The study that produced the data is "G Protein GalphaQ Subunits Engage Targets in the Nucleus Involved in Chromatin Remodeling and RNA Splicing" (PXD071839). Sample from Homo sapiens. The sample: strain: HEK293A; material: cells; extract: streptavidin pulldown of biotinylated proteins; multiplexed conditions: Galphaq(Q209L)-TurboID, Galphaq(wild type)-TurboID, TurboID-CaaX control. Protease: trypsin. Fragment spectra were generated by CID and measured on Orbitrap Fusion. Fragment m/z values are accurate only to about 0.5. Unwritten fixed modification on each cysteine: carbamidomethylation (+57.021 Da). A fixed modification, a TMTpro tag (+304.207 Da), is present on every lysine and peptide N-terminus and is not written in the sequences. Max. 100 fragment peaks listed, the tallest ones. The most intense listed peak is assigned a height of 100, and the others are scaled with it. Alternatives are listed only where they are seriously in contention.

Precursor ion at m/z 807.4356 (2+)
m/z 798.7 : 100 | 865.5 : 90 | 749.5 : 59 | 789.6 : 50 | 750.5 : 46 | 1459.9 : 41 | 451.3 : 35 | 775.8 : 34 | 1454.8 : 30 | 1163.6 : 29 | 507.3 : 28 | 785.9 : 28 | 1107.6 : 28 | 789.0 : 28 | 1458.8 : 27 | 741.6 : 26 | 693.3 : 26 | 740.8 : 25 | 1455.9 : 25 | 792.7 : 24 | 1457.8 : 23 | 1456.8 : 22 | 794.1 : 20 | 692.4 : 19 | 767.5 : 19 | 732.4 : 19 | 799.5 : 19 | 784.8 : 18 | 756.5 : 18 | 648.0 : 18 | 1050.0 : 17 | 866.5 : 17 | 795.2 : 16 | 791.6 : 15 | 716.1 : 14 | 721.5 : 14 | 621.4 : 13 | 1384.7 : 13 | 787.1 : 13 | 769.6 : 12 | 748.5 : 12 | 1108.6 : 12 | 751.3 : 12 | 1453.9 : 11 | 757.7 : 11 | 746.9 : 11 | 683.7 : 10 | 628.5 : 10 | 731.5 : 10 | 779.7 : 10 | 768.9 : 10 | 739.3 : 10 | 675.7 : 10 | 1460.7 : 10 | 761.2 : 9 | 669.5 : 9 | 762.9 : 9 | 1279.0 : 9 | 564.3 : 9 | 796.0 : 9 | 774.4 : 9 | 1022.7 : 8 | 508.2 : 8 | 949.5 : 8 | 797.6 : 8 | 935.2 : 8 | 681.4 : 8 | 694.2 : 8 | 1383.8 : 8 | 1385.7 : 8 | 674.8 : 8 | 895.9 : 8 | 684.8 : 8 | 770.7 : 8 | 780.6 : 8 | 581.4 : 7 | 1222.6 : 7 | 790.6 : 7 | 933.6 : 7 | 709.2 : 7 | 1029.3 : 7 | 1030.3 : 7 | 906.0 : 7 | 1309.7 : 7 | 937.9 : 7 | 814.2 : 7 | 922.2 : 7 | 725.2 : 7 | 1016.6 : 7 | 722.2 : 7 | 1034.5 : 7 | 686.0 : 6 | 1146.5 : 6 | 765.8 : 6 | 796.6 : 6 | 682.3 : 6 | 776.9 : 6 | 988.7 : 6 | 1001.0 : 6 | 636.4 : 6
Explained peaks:
451.3: y(1) +K
681.4: y(3) +TE
865.5: y(5) +PS
1107.6: y(7) +NQ
1222.6: y(8) +D
507.3: b(2) +SD
621.4: b(3) +N
749.5: b(4) +Q
933.6: b(6) +PS
1034.5: b(7) +T
1163.6: b(8) +E
731.5: b(4)-H2O
732.4: b(4)-NH3
1016.6: b(7)-H2O
721.5: a(4)
798.7: precursor-H2O++
508.2: b(2) isotope
866.5: y(5) isotope
1108.6: y(7) isotope
Top candidate: SDNQPSTEK
Certainty: confident, 99%
Elemental formula: C55[13C]14H114N14[15N]4O25
Share of listed intensity explained: 31%
Bond coverage: 7 of 8
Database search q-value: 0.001
From protein: Nesprin-2 (SYNE2, Q8WXH0)
Precursor neutral mass: 1612.857 Da